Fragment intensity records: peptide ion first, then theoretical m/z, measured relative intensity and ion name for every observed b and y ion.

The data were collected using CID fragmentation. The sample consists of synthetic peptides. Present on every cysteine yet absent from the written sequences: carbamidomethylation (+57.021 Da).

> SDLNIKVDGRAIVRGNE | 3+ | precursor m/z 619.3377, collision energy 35
1282.711 [1] "b(12)"
1185.633 [1] "y(11)"
1169.627 [1] "b(11)"
1098.590 [1] "b(10)"
1086.565 [1] "y(10)"
971.538 [1] "y(9)"
942.489 [1] "b(9)"
914.517 [1] "y(8)"
885.468 [23] "b(8)"
854.976 [4] "b(16)++"
827.473 [5] "y(15)++"
797.955 [1] "b(15)++"
770.931 [10] "y(14)++"
769.444 [1] "b(14)++"
758.416 [2] "y(7)"
713.910 [9] "y(13)++"
691.394 [4] "b(13)++"
687.378 [1] "y(6)"
671.372 [1] "b(6)"
657.368 [16] "y(12)++"
593.320 [8] "y(11)++"
585.317 [1] "b(11)++"
574.294 [2] "y(5)"
549.799 [1] "b(10)++"
543.786 [7] "y(10)++"
543.277 [4] "b(5)"
486.273 [100] "y(9)++"
475.226 [1] "y(4)"
457.762 [1] "y(8)++"
443.237 [1] "b(8)++"
430.193 [2] "b(4)"
344.193 [1] "y(6)++"
336.190 [1] "b(6)++"
319.125 [1] "y(3)"
316.150 [1] "b(3)"
262.103 [1] "y(2)"
203.066 [1] "b(2)"

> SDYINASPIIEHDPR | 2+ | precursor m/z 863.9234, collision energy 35
1552.728 [1] "b(14)"
1455.675 [100] "b(13)"
1361.717 [1] "y(12)"
1340.648 [3] "b(12)"
1248.633 [11] "y(11)"
1203.589 [2] "b(11)"
1134.590 [10] "y(10)"
1074.547 [4] "b(10)"
1063.553 [24] "y(9)"
976.521 [43] "y(8)"
961.463 [2] "b(9)"
879.468 [1] "y(7)"
848.378 [1] "b(8)"
820.407 [1] "y(14)++"
776.868 [1] "b(14)++"
766.384 [7] "y(6)"
762.894 [19] "y(13)++"
751.326 [7] "b(7)"
728.341 [1] "b(13)++"
681.362 [3] "y(12)++"
664.294 [6] "b(6)"
653.300 [13] "y(5)"
624.820 [5] "y(11)++"
593.257 [2] "b(5)"
567.799 [1] "y(10)++"
532.280 [1] "y(9)++"
524.258 [5] "y(4)"
479.214 [2] "b(4)"
440.238 [1] "y(7)++"
387.199 [1] "y(3)"
366.130 [6] "b(3)"
272.172 [55] "y(2)"

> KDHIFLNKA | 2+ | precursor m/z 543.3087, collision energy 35
996.562 [1] "b(8)"
957.515 [11] "y(8)"
868.468 [16] "b(7)"
842.488 [21] "y(7)"
754.425 [15] "b(6)"
705.429 [9] "y(6)"
641.341 [9] "b(5)"
592.345 [14] "y(5)"
498.785 [100] "b(8)++"
494.272 [24] "b(4)"
479.261 [13] "y(8)++"
445.277 [11] "y(4)"
434.737 [7] "b(7)++"
421.748 [9] "y(7)++"
381.188 [5] "b(3)"
377.716 [1] "b(6)++"
353.218 [3] "y(6)++"
332.193 [6] "y(3)"
321.174 [1] "b(5)++"
244.129 [9] "b(2)"
223.142 [1] "y(4)++"
218.150 [5] "y(2)"

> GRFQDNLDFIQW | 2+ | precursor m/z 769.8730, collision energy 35
1334.649 [16] "b(11)"
1325.616 [1] "y(10)"
1206.590 [81] "b(10)"
1178.548 [1] "y(9)"
1093.506 [52] "b(9)"
1050.489 [3] "y(8)"
946.438 [26] "b(8)"
935.462 [1] "y(7)"
831.411 [9] "b(7)"
821.419 [3] "y(6)"
741.362 [7] "y(11)++"
718.327 [7] "b(6)"
708.335 [7] "y(5)"
667.828 [100] "b(11)++"
603.799 [39] "b(10)++"
593.308 [13] "y(4)"
547.257 [6] "b(9)++"
489.257 [4] "b(4)"
446.240 [10] "y(3)"
416.209 [1] "b(7)++"
333.156 [31] "y(2)"

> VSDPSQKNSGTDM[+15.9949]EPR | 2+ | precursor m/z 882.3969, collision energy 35
1589.675 [1] "b(15)"
1492.622 [3] "b(14)"
1462.659 [1] "y(13)"
1365.606 [1] "y(12)"
1363.579 [1] "b(13)"
1278.574 [1] "y(11)"
1216.544 [7] "b(12)"
1150.516 [4] "y(10)"
1101.517 [1] "b(11)"
1022.421 [11] "y(9)"
1000.469 [1] "b(10)"
943.448 [1] "b(9)"
908.378 [5] "y(8)"
856.416 [1] "b(8)"
832.863 [2] "y(15)++"
821.346 [3] "y(7)"
795.341 [1] "b(15)++"
789.347 [2] "y(14)++"
764.324 [1] "y(6)"
746.815 [1] "b(14)++"
742.373 [2] "b(7)"
731.833 [100] "y(13)++"
683.307 [2] "y(12)++"
682.293 [1] "b(13)++"
663.277 [1] "y(5)"
614.278 [3] "b(6)"
608.776 [1] "b(12)++"
548.250 [10] "y(4)"
486.219 [1] "b(5)"
401.214 [1] "y(3)"
399.187 [1] "b(4)"
302.135 [1] "b(3)"
272.172 [5] "y(2)"

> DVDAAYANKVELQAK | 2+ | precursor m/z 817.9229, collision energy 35
1488.733 [12] "b(14)"
1420.743 [7] "y(13)"
1417.696 [14] "b(13)"
1305.716 [4] "y(12)"
1289.637 [17] "b(12)"
1234.679 [38] "y(11)"
1176.553 [42] "b(11)"
1163.642 [89] "y(10)"
1047.510 [27] "b(10)"
1000.579 [100] "y(9)"
948.442 [5] "b(9)"
929.541 [63] "y(8)"
820.347 [1] "b(8)"
760.409 [44] "y(14)++"
744.870 [9] "b(14)++"
710.875 [49] "y(13)++"
709.352 [2] "b(13)++"
706.304 [17] "b(7)"
687.404 [38] "y(6)"
653.362 [89] "y(12)++"
645.322 [6] "b(12)++"
635.267 [17] "b(6)"
617.843 [33] "y(11)++"
588.335 [37] "y(5)"
582.325 [25] "y(10)++"
524.259 [3] "b(10)++"
500.793 [5] "y(9)++"
472.204 [26] "b(5)"
465.274 [3] "y(8)++"
459.293 [34] "y(4)"
408.253 [2] "y(7)++"
401.167 [15] "b(4)"
346.208 [7] "y(3)"
330.130 [16] "b(3)"

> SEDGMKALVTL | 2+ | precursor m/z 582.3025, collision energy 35
1032.503 [14] "b(10)"
947.523 [17] "y(9)"
931.455 [100] "b(9)"
832.496 [30] "y(8)"
832.387 [30] "b(8)"
775.475 [2] "y(7)"
719.303 [3] "b(7)"
648.266 [5] "b(6)"
644.434 [11] "y(6)"
520.171 [11] "b(5)"
516.755 [91] "b(10)++"
516.339 [91] "y(5)"
474.265 [2] "y(9)++"
466.231 [3] "b(9)++"
445.302 [3] "y(4)"
416.752 [4] "y(8)++"
416.697 [4] "b(8)++"
389.130 [1] "b(4)"
388.241 [1] "y(7)++"
360.155 [1] "b(7)++"
332.218 [11] "y(3)"
332.109 [11] "b(3)"
322.721 [1] "y(6)++"
233.150 [49] "y(2)"
217.082 [6] "b(2)"